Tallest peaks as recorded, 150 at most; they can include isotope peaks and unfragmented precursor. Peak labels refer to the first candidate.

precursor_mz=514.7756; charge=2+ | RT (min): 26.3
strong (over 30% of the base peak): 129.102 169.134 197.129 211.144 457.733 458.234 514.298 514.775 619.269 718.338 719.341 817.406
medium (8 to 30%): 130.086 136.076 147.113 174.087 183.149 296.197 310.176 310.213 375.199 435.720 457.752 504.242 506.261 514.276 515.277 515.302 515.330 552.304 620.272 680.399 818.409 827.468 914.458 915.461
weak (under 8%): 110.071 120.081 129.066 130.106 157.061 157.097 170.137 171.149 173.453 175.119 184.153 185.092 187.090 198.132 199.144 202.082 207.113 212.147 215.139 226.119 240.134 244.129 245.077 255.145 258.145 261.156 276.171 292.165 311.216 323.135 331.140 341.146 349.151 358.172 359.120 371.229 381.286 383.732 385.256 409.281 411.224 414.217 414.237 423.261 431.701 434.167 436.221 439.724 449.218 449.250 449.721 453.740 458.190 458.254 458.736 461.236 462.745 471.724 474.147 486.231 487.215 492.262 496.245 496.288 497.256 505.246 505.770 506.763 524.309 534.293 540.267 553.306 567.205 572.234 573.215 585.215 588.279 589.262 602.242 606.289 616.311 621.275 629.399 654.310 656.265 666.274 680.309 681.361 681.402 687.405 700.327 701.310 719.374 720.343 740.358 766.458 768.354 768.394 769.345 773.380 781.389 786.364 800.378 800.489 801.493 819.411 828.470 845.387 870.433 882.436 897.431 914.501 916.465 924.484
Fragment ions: 147.113: y1; 310.176: y2; 423.261: y3; 552.304: y4; 680.399: y5; 827.468: y6; 414.237: y6^2; 914.501: y7; 457.752: y7^2; 202.082: b2; 349.151: b3; 606.289: b5; 719.374: b6; 882.436: b7; 129.102: y1-18; 130.086: y1-17; 292.165: y2-18; 534.293: y4-18; 331.140: b3-18; 588.279: b5-18; 589.262: b5-17; 174.087: a2; 505.770: p-18^2; 506.261: p-17^2; 514.775: p^2; 120.081: immonium F; 136.076: immonium Y; 130.106: y1-18 iso1; 458.254: y7^2 iso1; 506.763: p-17^2 iso1; 515.277: p^2 iso1; 553.306: y4 iso1; 681.402: y5 iso1; 828.470: y6 iso1
Best match: NSFKELYK
Confidence: near certain, 99%
Close rivals: none found
Molecular formula: C48H73N11O14
Explained intensity: 22%
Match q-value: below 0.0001
Neutral mass: 1027.537 Da
Order not shown by the fragments: none
Further peaks fit a co-eluting peptide: LPVVDENNK (2+, m/z 514.27): 211.144: b2; 261.156: y2; 310.213: b3; 375.199: y3; 409.281: b4; 504.242: y4; 524.309: b5; 619.269: y5; 718.338: y6; 817.406: y7; 914.458: y8

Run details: Species in the dataset: Sulfurospirillum multivorans and Sulfurospirillum cavolei NBRC 109482. Proteomics of Sulfurospirillum multivorans and Sulfurospirillum cavolei to study fermentative hydrogen production. Cells were grown on pyruvate alone (fermentation) or pyruvate with fumarate as electron acceptor (respiration), and their proteomes were compared to identify the hydrogenase and enzymes involved in fermentation. Recorded for this sample: material: cells; extract: crude extract, short SDS gel cleanup. The digest was prepared with trypsin. The measurements used Orbitrap Fusion as the mass spectrometer and HCD for fragmentation.